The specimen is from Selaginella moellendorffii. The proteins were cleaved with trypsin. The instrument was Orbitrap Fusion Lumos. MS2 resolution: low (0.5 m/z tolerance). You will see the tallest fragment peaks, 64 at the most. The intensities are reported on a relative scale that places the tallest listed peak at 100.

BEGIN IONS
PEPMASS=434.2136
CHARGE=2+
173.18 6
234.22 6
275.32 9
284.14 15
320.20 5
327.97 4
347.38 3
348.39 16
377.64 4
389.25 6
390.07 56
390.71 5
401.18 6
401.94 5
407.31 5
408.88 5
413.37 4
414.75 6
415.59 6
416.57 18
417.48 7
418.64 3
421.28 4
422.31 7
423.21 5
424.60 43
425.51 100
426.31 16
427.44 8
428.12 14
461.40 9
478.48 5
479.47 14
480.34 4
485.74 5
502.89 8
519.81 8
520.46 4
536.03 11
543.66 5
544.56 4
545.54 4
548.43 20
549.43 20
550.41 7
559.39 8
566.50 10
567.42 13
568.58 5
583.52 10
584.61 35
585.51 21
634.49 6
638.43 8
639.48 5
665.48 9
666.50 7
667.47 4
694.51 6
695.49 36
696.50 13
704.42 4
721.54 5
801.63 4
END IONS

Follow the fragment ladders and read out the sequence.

Precursor m/z 434.2136, charge 2+, neutral mass 866.413 Da.

y series | from C-terminus | start H2O + H+ (19.018):
y2 234.22: +215.20 = a gap that fits K/Q + S, or N + T (order open)
y3 347.38: +113.16 = L/I
y4 461.40: +114.02 = N
y5 548.43: +87.03 = S
y6 695.49: +147.06 = F
Last y ion to whole peptide (MH+): 171.93 = a gap that fits A + T, or D + G (order open)

b ions, from the N-terminus, starting at a proton (1.007):
b2 173.18: +172.17 = a gap that fits A + T, or D + G (order open)
b3 320.20: +147.02 = F
b4 407.31: +87.11 = S
b6 634.49: +227.18 = a gap that fits A + R, or K/Q + V, or L/I + N (order open)
b7 721.54: +87.05 = S
Last b -> MH+ - H2O (whole peptide): 127.87 = K/Q

These steps get as far as [gap 172.17]FSNLS(K/Q), leaving the gaps open. L is written for L/I.

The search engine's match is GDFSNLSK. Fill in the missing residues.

Gap 172.17 -> GD (172.048)
Its calculated mass is 866.413 Da, and the precursor gives 866.413.

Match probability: 98%
Peaks accounted for:
- b2, 173.18
- y2, 234.22
- b3, 320.20
- y3, 347.38
- y6²⁺, 348.39
- b4-H2O, 389.25
- b4, 407.31
- precursor-H2O²⁺, 425.51
- y4, 461.40
- y5, 548.43
- b6, 634.49
- y6, 695.49
- y6 13C, 696.50
- b7-NH3, 704.42
- b7, 721.54